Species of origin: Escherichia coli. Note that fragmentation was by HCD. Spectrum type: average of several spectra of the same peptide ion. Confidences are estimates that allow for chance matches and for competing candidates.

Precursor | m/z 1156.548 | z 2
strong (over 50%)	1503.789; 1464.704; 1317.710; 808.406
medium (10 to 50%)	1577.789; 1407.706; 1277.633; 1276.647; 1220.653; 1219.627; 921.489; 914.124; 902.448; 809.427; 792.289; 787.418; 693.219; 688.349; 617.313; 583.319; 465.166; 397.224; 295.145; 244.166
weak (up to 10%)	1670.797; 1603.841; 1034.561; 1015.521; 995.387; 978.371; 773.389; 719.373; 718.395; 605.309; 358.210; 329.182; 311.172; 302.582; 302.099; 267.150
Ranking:
  NMN[+0.9840]GEYVWPWILPFSAAGMK | strong, 85%
PTMs: deamidation on N3
Elemental formula: C109H154N24O28S2
Monoisotopic mass: 2311.0806 Da
Intensity explained: 50%
Residues the ladder does not order: N1-V7, P13-K20
Peak assignments:
302.099	int N[+0.9840]GE
358.210	int LPF
397.224	int PWI
465.166	int N[+0.9840]GEY
693.219	b6-NH3+
792.289	b7-NH3+
808.406	y8+
921.489	y9+
978.371	b8-NH3+
995.387	b8+
1034.561	y10+
1220.653	y11+
1317.710	y12+
1503.789	y13+